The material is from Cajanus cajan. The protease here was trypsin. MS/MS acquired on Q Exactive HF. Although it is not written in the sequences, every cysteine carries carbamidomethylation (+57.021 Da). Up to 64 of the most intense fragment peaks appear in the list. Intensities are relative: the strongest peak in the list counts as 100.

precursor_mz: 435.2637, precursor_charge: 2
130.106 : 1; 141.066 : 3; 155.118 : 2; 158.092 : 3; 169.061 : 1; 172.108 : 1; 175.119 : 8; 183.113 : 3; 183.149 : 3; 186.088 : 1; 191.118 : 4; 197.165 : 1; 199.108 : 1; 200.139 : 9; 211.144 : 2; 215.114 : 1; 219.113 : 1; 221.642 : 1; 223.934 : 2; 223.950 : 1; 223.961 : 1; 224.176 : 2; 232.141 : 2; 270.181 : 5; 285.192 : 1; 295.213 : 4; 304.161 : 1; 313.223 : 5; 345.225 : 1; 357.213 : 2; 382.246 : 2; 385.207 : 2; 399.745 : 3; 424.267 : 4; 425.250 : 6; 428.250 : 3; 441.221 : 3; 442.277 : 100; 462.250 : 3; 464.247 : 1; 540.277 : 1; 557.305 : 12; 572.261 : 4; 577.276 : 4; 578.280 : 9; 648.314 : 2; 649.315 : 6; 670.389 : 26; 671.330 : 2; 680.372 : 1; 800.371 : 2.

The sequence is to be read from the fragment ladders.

Precursor (2+) at m/z 435.2637: neutral mass 868.513 Da.

Here is the y series, read from the C-terminus and starting from water plus a proton (19.018):
y1 175.119: +156.101 = R
y2 232.141: +57.022 = G
y3 345.225: +113.084 = L/I
y4 442.277: +97.052 = P
y5 557.305: +115.028 = D
y6 670.389: +113.084 = L/I
Spacing between the final y ion and MH+: 199.13 = tentatively A + K, order unknown

Stepping through the b ions from the N-terminus, beginning from a proton (1.007):
b2 200.139: +199.132 = tentatively A + K, order unknown
b3 313.223: +113.084 = L/I
b4 428.250: +115.027 = D

Putting the steps together: {199.132}LDPLGR. This is not a full sequence. Any L could be I.

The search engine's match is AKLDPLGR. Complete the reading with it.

The gap of 199.132 is AK, calculated 199.132.
Total: 868.513 Da calculated, 868.513 Da from the precursor.

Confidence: confident
Fragment assignments: y4 442.277, y6 670.389, y5 557.305, b2 200.139, y1 175.119, y4-17 425.250, b3 313.223, b3-18 295.213, y4-18 424.267, y7^2 399.745, b2-17 183.113, PL-28 internal 183.149, y1-17 158.092, b4 428.250, PL internal 211.144, KLD internal 357.213, y2 232.141, y3 345.225, y4^2 221.642, y2-17 215.114, y5-17 540.277